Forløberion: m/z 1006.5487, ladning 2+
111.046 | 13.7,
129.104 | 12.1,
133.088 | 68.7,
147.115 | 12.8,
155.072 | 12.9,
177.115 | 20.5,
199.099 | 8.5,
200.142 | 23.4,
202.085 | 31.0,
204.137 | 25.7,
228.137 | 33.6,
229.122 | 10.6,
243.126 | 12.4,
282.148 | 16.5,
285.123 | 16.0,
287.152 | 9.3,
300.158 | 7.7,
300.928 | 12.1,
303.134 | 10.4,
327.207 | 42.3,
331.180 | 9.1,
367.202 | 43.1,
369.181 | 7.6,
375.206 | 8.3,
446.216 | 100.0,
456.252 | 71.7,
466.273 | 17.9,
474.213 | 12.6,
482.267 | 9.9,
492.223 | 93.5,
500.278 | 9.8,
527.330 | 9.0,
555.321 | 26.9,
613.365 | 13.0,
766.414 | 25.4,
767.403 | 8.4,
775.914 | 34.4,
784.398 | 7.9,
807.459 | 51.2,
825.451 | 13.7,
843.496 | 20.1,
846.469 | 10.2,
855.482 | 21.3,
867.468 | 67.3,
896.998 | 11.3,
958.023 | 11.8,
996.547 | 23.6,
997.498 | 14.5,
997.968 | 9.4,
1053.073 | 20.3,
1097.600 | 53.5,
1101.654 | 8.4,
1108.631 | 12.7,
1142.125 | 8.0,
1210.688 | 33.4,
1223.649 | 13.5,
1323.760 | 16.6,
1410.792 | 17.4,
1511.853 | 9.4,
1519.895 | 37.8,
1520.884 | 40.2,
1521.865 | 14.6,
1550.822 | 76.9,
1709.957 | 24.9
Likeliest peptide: unidentified
Precursor neutral mass: 2011.083 Da

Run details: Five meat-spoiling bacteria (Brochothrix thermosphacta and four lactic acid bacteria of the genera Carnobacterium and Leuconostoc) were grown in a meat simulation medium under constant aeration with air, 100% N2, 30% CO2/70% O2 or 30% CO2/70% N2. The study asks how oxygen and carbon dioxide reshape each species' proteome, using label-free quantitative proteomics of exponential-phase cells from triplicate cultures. Experimental condition: material: bacterial cells; medium: meat simulation medium; time: exponential growth phase. Digestion of the proteins employed trypsin. Mass spectrometer Q Exactive HF-X, fragmentation HCD.